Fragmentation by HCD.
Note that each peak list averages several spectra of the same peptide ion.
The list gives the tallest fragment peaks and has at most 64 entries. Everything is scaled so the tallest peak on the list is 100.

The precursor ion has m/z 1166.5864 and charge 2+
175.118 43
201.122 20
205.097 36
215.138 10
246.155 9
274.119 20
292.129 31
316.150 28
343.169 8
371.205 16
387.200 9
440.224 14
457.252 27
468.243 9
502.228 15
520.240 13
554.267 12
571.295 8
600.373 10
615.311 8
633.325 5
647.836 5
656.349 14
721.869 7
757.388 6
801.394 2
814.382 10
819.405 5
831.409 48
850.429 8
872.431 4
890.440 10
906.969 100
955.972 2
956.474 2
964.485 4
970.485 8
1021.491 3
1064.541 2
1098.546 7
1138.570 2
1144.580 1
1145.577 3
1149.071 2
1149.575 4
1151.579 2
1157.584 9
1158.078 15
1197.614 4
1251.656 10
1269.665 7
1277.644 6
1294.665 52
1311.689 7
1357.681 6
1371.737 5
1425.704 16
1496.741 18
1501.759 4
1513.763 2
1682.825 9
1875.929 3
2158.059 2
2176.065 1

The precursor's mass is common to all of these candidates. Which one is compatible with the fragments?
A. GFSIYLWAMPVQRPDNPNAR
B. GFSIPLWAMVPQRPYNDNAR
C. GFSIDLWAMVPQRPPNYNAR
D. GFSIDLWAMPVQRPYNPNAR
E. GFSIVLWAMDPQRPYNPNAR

Chosen: D (GFSIDLWAMPVQRPYNPNAR). Matching the b and y ions to the spectrum gives 10 for A, 8 for B, 21 for C, 23 for D and 12 for E.

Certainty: high, 99%
Matched peaks: 175.118 y1; 201.122 internal SI; 205.097 b2; 246.155 y2; 274.119 b3-H2O; 292.129 b3; 316.150 internal SID; 343.169 y3-NH3; 371.205 internal LWA; 387.200 b4-H2O; 440.224 y4-NH3; 457.252 y4; 502.228 b5-H2O; 520.240 b5; 554.267 y5-NH3; 571.295 y5; 615.311 b6-H2O; 633.325 b6; 647.836 y11-NH3²⁺; 656.349 y11²⁺; 721.869 y12²⁺; 757.388 y13²⁺; 801.394 b7-H2O; 814.382 y7-NH3; 819.405 b7; 831.409 y7; 850.429 y14²⁺; 872.431 b8-H2O; 890.440 b8; 906.969 y15²⁺; 955.972 y16-NH3²⁺; 956.474 y16-NH3²⁺ M+1; 964.485 y16²⁺; 970.485 y8-NH3; 1064.541 y18²⁺; 1098.546 y9-NH3; 1157.584 prec-H2O²⁺; 1158.078 prec-NH3²⁺; 1197.614 y10-NH3; 1294.665 y11-NH3; 1311.689 y11; 1425.704 y12-NH3; 1496.741 y13-NH3; 1501.759 b13; 1513.763 y13; 1682.825 y14-NH3; 1875.929 b16; 2158.059 b19